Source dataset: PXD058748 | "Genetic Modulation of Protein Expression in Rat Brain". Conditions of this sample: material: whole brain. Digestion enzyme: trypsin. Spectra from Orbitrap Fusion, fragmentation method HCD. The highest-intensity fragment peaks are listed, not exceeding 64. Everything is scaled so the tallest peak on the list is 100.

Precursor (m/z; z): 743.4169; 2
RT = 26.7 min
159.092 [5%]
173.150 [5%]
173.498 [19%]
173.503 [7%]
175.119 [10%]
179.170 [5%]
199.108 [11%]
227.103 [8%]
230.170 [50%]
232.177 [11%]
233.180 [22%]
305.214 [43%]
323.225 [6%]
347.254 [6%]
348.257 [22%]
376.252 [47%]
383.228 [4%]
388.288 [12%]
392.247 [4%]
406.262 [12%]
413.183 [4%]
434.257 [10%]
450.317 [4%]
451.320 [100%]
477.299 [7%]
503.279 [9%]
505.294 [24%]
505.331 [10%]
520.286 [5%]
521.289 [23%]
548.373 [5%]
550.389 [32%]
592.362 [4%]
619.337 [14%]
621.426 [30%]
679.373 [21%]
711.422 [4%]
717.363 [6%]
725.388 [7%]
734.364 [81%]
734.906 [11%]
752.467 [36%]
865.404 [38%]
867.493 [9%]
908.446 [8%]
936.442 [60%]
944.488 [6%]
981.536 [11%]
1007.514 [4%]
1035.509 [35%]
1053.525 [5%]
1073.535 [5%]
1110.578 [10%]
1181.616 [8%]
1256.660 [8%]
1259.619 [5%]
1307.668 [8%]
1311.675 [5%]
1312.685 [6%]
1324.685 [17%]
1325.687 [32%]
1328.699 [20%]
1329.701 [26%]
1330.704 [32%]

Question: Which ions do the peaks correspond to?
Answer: 451.320 is y1 +K[TMTpro], 550.389 is y2 +V, 621.426 is y3 +A, 752.467 is y4 +M, 867.493 is y5 +D, 981.536 is y6 +N, 1110.578 is y7 +E, 376.252 is b1 +[TMTpro]-A, 505.294 is b2 +E, 619.337 is b3 +N, 734.364 is b4 +D, 865.404 is b5 +M, 936.442 is b6 +A, 1035.509 is b7 +V, 348.257 is a1, 477.299 is a2, 908.446 is a6, 1007.514 is a7, 734.906 is parent-NH3^2+, 305.214 is cleaved tag

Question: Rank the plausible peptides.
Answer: [TMTpro]-AENDMAVK[TMTpro], probability 0.99

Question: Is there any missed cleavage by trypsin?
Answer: The peptide contains none.

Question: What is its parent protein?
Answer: Calmodulin-regulated spectrin-associated protein 2 (Camsap2, D4AEC2), residues 1152 to 1159.

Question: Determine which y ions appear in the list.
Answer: y1, y2, y3, y4, y5, y6 and y7.